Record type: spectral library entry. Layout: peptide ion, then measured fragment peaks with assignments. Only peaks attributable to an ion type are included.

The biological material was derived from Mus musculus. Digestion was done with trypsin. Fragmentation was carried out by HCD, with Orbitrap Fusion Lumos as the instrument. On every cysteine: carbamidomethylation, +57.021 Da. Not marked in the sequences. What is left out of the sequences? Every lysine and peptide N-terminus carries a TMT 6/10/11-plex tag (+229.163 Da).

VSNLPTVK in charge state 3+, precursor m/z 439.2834
- 823.4881, 16 <b6-H2O>
- 673.4449, 186 <y4>
- 655.4344, 50 <y4-H2O>
- 643.3981, 178 <b4>
- 615.4031, 207 <a4>
- 576.3925, 347 <y3>
- 558.3817, 29 <y3-H2O>
- 530.3142, 999 <b3>
- 512.3037, 115 <b3-H2O>
- 502.3193, 323 <a3>
- 475.3448, 300 <y2>
- 416.2712, 330 <b2>
- 398.2605, 70 <b2-H2O>
- 388.2762, 28 <a2>
- 376.2762, 431 <y1>
- 337.2263, 17 <y4++>
- 329.2390, 191 <b1>
- 301.2440, 88 <a1>
- 230.1703, 230 <cleaved tag>
- 199.1079, 37 <internal-PT>
- 181.0972, 32 <internal-PT-H2O>
- 171.1129, 59 <internal-PT-CO>
Estimated confidence: 99%

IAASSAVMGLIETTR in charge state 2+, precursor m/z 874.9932
- 1406.7290, 646 <y14>
- 1335.6921, 261 <y13>
- 1264.6561, 254 <y12>
- 1177.6228, 169 <y11>
- 1130.6436, 103 <b10>
- 1090.5929, 97 <y10>
- 1019.5549, 88 <y9>
- 1017.5585, 281 <b9>
- 960.5385, 96 <b8>
- 920.4854, 146 <y8>
- 865.9894, 62 <prec-H2O++>
- 829.4977, 282 <b7>
- 789.4457, 74 <y7>
- 730.4296, 222 <b6>
- 712.4193, 63 <b6-H2O>
- 659.3922, 108 <b5>
- 641.3815, 50 <b5-H2O>
- 572.3599, 103 <b4>
- 485.3286, 178 <b3>
- 414.2913, 253 <b2>
- 377.2140, 126 <y3>
- 343.2542, 296 <b1>
- 315.2592, 315 <a1>
- 230.1700, 999 <cleaved tag>
- 175.1187, 145 <y1>
Estimated confidence: 99%

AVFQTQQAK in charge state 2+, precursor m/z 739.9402
- 1178.6721, 235 <y8>
- 1103.6044, 168 <b8>
- 1079.6042, 515 <y7>
- 1032.5679, 259 <b7>
- 1004.5723, 55 <a7>
- 932.5362, 243 <y6>
- 915.5083, 83 <y6-NH3>
- 914.5285, 43 <y6-H2O>
- 904.5091, 212 <b6>
- 886.4980, 69 <b6-H2O>
- 876.5157, 48 <a6>
- 804.4781, 424 <y5>
- 776.4511, 210 <b5>
- 748.4557, 67 <a5>
- 731.4277, 138 <prec-NH3++>
- 730.9355, 42 <prec-H2O++>
- 703.4301, 221 <y4>
- 686.4014, 45 <y4-NH3>
- 685.4193, 48 <y4-H2O>
- 675.4034, 416 <b4>
- 647.4084, 135 <a4>
- 575.3719, 310 <y3>
- 558.3459, 81 <y3-NH3>
- 547.3445, 361 <b3>
- 519.3491, 97 <a3>
- 447.3133, 346 <y2>
- 400.2760, 586 <b2>
- 376.2758, 528 <y1>
- 372.2810, 246 <a2>
- 301.2073, 719 <b1>
- 276.1342, 51 <internal-FQ>
- 273.2124, 238 <a1>
- 230.1700, 999 <cleaved tag>
Estimated confidence: 99%

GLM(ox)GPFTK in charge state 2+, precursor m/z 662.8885
- 974.5873, 27 <y7-CH4SO>
- 885.5035, 27 <b7-CH4SO>
- 861.5036, 103 <y6-CH4SO>
- 784.4559, 33 <b6-CH4SO>
- 778.4666, 122 <y5>
- 721.4453, 75 <y4>
- 630.8900, 999 <prec-CH4SO++>
- 624.3927, 12 <y3>
- 604.3331, 11 <b4>
- 547.3118, 16 <b3>
- 540.3351, 39 <b4-CH4SO>
- 483.3136, 48 <b3-CH4SO>
- 477.3240, 48 <y2>
- 460.2975, 19 <y2-NH3>
- 400.2762, 77 <b2>
- 376.2762, 79 <y1>
- 372.2813, 95 <a2>
- 287.1920, 61 <b1>
- 259.1970, 13 <a1>
- 230.1703, 124 <cleaved tag>
Estimated confidence: 99%

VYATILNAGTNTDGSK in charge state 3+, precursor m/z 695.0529
- 1234.6920, 108 <b10 isotope>
- 1233.6927, 79 <b10>
- 1008.5146, 139 <y8>
- 1004.5973, 161 <b7>
- 990.5041, 68 <y8-H2O>
- 951.4924, 57 <y7>
- 890.5540, 340 <b6>
- 850.4459, 175 <y6>
- 833.4200, 55 <y6-NH3>
- 777.4702, 815 <b5>
- 759.4598, 297 <b5-H2O>
- 749.4751, 134 <a5>
- 718.3951, 54 <y5-H2O>
- 664.3865, 999 <b4>
- 646.3759, 391 <b4-H2O>
- 636.3923, 55 <a4>
- 635.3556, 390 <y4>
- 563.3390, 296 <b3>
- 520.3292, 682 <y3>
- 492.3018, 150 <b2>
- 463.3077, 236 <y2>
- 376.2756, 451 <y1>
- 329.2385, 149 <b1>
- 301.2434, 54 <a1>
- 230.1700, 424 <cleaved tag>
- 228.1341, 117 <internal-LN>
- 216.0977, 56 <internal-TN>
- 186.0870, 52 <internal-NA>
- 136.0756, 108 <Y immonium>
Estimated confidence: 99%